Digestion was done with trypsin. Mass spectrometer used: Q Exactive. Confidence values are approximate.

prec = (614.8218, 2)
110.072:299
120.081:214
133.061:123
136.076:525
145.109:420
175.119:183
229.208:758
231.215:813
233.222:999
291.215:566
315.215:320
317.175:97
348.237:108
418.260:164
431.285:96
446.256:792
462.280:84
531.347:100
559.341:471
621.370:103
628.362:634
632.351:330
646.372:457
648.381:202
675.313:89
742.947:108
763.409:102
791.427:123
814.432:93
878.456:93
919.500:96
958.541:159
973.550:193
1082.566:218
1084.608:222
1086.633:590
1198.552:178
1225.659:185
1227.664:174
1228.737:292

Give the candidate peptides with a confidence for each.
[iTRAQ4plex]-VAMISYSTVN - 99%

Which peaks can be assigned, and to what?
133.061 y1+, 315.215 b2+, 446.256 b3+, 559.341 b4+, 646.372 b5+, 628.362 b5-H2O+, 791.427 b6-H2O+, 878.456 b7-H2O+, 418.260 a3+, 531.347 a4+, 136.076 immonium Y, 145.109 whole tag